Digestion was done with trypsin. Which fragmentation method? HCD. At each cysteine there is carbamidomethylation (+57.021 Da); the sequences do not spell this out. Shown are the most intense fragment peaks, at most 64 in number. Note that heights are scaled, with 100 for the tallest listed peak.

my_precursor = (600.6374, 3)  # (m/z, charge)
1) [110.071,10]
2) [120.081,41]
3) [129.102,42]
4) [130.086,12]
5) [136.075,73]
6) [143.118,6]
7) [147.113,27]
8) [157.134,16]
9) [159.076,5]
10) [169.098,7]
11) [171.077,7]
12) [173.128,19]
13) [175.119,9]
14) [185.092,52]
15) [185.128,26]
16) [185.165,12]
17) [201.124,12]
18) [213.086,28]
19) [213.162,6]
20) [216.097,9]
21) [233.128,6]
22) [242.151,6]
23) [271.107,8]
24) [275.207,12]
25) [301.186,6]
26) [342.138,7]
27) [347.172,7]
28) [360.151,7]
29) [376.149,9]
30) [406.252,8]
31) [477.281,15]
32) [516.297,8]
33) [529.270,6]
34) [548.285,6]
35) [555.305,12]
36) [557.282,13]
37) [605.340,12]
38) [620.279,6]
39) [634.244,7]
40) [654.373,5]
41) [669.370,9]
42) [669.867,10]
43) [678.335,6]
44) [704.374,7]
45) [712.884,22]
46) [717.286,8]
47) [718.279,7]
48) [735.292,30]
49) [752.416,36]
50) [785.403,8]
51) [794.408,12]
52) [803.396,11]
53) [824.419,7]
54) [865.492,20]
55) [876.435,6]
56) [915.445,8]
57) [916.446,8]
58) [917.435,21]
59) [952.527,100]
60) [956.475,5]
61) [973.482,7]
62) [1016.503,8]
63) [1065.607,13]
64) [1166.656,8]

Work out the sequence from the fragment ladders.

The precursor, m/z 600.6374 with charge state 3+, has neutral mass 1798.890 Da.

Beginning at water plus a proton (19.018), read the y ions from the C-terminus:
y1 147.113: +128.095 = K
y2 275.207: +128.094 = K
y3 406.252: +131.045 = M
y4 477.281: +71.029 = A
y5 605.340: +128.059 = Q
y6 752.416: +147.076 = F
y7 865.492: +113.076 = L/I
y8 952.527: +87.035 = S
y9 1065.607: +113.080 = L/I
y10 1166.656: +101.049 = T
Intact peptide (MH+) less the final y ion: 633.24 = a gap, not read here

b ladder, read from the N-terminal end, beginning with a proton (1.007):
b2 213.086: +212.079 = perhaps D + P (order unknown)
b3 376.149: +163.063 = Y
b ion 634.244: +258.095 = perhaps E + E
b ion 735.292: +101.048 = T

These steps get as far as [gap 212.079]Y[gap 258.095]TLSLFQAMKK, leaving the gaps open. L = Leu or Ile.

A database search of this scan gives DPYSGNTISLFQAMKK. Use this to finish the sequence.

- DP: calculated 212.080, observed 212.079
- SGN: calculated 258.096, observed 258.095
The peptide's calculated mass is 1798.892 Da.

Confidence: 99%
Annotated peaks:
120.081	immonium F
129.102	y1-H2O
130.086	y1-NH3
136.075	immonium Y
147.113	y1
173.128	int(IS-CO)
185.092	a2
201.124	int(IS)
213.086	b2
216.097	int(NT)
275.207	y2
347.172	int(FQA)
360.151	int(SGNT)
376.149	b3
406.252	y3
477.281	y4
605.340	y5
634.244	b6
669.370	y12++
669.867	y12++ iso1
704.374	y13-NH3++
712.884	y13++
717.286	b7-H2O
735.292	b7
752.416	y6
785.403	y14-H2O++
794.408	y14++
865.492	y7
952.527	y8
1065.607	y9
1166.656	y10